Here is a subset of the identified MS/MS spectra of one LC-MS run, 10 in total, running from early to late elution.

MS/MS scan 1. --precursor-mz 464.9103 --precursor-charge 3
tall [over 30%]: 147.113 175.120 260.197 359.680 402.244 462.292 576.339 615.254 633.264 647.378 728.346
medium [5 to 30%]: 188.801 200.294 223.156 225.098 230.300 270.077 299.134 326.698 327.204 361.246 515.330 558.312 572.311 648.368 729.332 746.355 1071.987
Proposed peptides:
- YTHSGSIANTTLK: 99%
Fragment annotation: 147.113 -> y(1), 260.197 -> y(2), 361.246 -> y(3), 462.292 -> y(4), 576.339 -> y(5), 647.378 -> y(6), 633.264 -> b(6), 746.355 -> b(7), 615.254 -> b(6)-H2O, 728.346 -> b(7)-H2O, 225.098 -> internal HS

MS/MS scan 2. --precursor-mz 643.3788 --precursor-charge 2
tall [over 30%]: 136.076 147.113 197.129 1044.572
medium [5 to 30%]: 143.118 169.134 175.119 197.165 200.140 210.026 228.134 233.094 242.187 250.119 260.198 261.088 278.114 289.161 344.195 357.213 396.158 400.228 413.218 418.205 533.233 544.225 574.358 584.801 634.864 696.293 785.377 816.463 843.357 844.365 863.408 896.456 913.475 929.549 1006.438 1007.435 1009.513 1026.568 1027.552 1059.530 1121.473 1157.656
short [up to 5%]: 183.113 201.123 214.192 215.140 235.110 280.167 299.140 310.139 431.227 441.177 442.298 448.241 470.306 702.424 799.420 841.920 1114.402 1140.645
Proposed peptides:
- KIDINQSNIIK: 99%
Fragment annotation: 147.113 -> y(1), 260.198 -> y(2), 574.358 -> y(5), 702.424 -> y(6), 816.463 -> y(7), 929.549 -> y(8), 1044.572 -> y(9), 1157.656 -> y(10), 242.187 -> b(2), 357.213 -> b(3), 470.306 -> b(4), 799.420 -> b(7), 913.475 -> b(8), 1026.568 -> b(9), 1027.552 -> y(9)-NH3, 1140.645 -> y(10)-NH3, 896.456 -> b(8)-NH3, 448.241 -> b(8)-H2O^2, 214.192 -> a(2), 634.864 -> prec-NH3^2
Likely co-fragmented peptide: YNYFYDENR, charge 2, m/z 642.27; its peaks: 175.119 -> y(1), 278.114 -> b(2), 289.161 -> y(2), 418.205 -> y(3), 441.177 -> b(3), 533.233 -> y(4), 696.293 -> y(5)

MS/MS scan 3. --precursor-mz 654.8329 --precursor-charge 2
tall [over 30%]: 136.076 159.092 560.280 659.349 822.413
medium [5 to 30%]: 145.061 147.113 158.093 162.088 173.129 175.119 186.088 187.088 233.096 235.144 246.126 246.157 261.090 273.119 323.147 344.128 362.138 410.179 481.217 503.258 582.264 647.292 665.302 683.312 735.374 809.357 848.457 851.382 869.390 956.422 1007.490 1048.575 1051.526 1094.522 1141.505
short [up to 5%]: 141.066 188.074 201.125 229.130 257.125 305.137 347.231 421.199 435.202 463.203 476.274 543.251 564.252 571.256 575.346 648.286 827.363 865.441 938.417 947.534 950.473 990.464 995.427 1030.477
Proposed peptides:
- METVIC[Carbamidomethyl]VESIK: 90%
Fragment annotation: 147.113 -> y(1), 347.231 -> y(3), 476.274 -> y(4), 575.346 -> y(5), 735.374 -> y(6), 848.457 -> y(7), 947.534 -> y(8), 1048.575 -> y(9), 261.090 -> b(2), 362.138 -> b(3), 344.128 -> b(3)-H2O, 233.096 -> a(2)

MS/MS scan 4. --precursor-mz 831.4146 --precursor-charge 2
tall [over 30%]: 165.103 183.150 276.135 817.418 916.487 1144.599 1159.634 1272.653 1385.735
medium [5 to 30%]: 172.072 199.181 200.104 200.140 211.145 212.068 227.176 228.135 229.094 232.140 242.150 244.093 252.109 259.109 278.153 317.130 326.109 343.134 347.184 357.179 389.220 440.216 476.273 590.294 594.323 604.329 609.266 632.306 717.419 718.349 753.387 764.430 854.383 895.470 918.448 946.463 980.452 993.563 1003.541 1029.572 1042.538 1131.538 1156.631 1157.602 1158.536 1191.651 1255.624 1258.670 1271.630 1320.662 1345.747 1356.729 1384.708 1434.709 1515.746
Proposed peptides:
- NGGNYYYILQTDIK: 90%
Fragment annotation: 476.273 -> y(4), 604.329 -> y(5), 717.419 -> y(6), 993.563 -> y(8), 1156.631 -> y(9), 172.072 -> b(2), 229.094 -> b(3), 343.134 -> b(4), 212.068 -> b(3)-NH3, 326.109 -> b(4)-NH3
Likely co-fragmented peptide: NNNYDFMAVYNVAK, charge 2, m/z 831.89; its peaks: 594.323 -> y(5), 764.430 -> y(7), 895.470 -> y(8), 1042.538 -> y(9)

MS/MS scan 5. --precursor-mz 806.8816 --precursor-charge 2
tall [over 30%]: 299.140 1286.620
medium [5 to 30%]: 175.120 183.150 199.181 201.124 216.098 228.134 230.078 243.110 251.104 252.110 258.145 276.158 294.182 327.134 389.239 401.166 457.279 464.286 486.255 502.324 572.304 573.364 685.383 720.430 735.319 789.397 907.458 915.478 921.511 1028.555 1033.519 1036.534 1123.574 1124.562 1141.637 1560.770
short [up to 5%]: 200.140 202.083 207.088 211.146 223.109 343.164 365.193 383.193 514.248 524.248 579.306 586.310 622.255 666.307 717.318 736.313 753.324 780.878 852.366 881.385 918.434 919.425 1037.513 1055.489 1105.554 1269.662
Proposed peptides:
- YYYSDNSFALLEK: 99%
Fragment annotation: 276.158 -> y(2), 389.239 -> y(3), 502.324 -> y(4), 573.364 -> y(5), 720.430 -> y(6), 921.511 -> y(8), 1036.534 -> y(9), 1123.574 -> y(10), 1286.620 -> y(11), 327.134 -> b(2), 258.145 -> y(2)-H2O, 1105.554 -> y(10)-H2O, 299.140 -> a(2), 202.083 -> internal NS, 223.109 -> internal YS-CO, 230.078 -> internal DN, 251.104 -> internal YS

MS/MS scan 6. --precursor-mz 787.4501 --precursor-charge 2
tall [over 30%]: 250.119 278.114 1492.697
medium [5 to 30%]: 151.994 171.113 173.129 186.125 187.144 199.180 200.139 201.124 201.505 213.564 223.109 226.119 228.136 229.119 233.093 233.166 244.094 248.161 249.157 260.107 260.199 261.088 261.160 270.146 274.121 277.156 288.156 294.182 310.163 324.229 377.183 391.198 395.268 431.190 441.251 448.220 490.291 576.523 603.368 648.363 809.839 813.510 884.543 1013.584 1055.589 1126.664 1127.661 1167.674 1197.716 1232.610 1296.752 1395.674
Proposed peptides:
- YNVAIEAPLLIETK: 99%
Fragment annotation: 248.161 -> y(2), 490.291 -> y(4), 603.368 -> y(5), 813.510 -> y(7), 884.543 -> y(8), 1013.584 -> y(9), 1126.664 -> y(10), 1197.716 -> y(11), 1296.752 -> y(12), 278.114 -> b(2), 377.183 -> b(3), 448.220 -> b(4), 260.107 -> b(2)-H2O, 261.088 -> b(2)-NH3, 431.190 -> b(4)-NH3, 250.119 -> a(2), 171.113 -> internal VA, 324.229 -> internal PLL, 395.268 -> internal APLL, 1127.661 -> y(10) 13C

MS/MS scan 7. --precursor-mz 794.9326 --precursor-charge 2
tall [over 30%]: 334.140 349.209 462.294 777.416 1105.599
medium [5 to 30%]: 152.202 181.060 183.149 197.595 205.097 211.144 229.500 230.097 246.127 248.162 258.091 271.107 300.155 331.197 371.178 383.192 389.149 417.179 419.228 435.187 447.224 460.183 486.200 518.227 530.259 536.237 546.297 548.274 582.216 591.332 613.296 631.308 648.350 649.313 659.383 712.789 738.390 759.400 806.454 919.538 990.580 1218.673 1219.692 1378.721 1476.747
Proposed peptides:
- IPC[Carbamidomethyl]IDALFISNVAR: 99%
Fragment annotation: 546.297 -> y(5), 659.383 -> y(6), 806.454 -> y(7), 919.538 -> y(8), 990.580 -> y(9), 1105.599 -> y(10), 1218.673 -> y(11), 1378.721 -> y(12), 738.390 -> y(13)^2, 211.144 -> b(2), 371.178 -> b(3), 183.149 -> a(2), 300.155 -> internal IDA, 389.149 -> internal C[Carbamidomethyl]ID, 447.224 -> internal DALF, 486.200 -> internal PC[Carbamidomethyl]ID

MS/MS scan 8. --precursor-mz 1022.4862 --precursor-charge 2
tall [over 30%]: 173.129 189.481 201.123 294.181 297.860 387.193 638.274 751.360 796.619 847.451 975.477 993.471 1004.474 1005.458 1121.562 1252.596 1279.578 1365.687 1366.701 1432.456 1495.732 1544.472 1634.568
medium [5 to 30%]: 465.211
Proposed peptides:
- SLADYEIMEQILNDDFK: 99%
Fragment annotation: 294.181 -> y(2), 638.274 -> y(5), 751.360 -> y(6), 1121.562 -> y(9), 1252.596 -> y(10), 1365.687 -> y(11), 201.123 -> b(2), 387.193 -> b(4), 975.477 -> y(8)-NH3, 173.129 -> a(2), 1366.701 -> y(11) 13C

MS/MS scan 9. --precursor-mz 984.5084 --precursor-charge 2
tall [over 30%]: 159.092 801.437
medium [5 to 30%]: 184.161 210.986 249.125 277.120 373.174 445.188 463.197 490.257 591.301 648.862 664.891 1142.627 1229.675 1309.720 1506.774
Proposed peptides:
- EFWLYSELVPLTVEDK: 90%
Fragment annotation: 490.257 -> y(4), 591.301 -> y(5), 801.437 -> y(7), 1142.627 -> y(10), 1229.675 -> y(11), 277.120 -> b(2), 463.197 -> b(3), 373.174 -> y(3)-H2O, 445.188 -> b(3)-H2O, 249.125 -> a(2), 159.092 -> W immonium

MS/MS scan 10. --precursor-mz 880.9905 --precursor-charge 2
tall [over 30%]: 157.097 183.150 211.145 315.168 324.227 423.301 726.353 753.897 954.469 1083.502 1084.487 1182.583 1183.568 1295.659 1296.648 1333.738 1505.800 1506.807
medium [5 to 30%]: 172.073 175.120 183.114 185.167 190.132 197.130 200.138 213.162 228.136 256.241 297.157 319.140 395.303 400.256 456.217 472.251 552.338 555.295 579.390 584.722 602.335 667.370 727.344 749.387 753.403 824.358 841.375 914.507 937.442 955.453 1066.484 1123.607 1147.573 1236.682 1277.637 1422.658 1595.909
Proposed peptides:
- ISNIPLFNLFNVQNK: 90%
Fragment annotation: 602.335 -> y(5), 1123.607 -> y(9), 1236.682 -> y(10), 1333.738 -> y(11), 667.370 -> y(11)^2, 315.168 -> b(3), 183.114 -> b(2)-H2O, 297.157 -> b(3)-H2O

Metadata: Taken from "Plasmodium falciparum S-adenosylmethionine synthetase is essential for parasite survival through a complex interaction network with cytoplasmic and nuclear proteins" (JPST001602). Experimental condition: organism: Plasmodium falciparum; strain: NF54; extract: streptavidin pull-down of biotinylated proteins; method: nanoLC-MS/MS Orbitrap Exploris 480 DDA positive mode. The protein sample was treated with trypsin for digestion. Ions fragmented via HCD.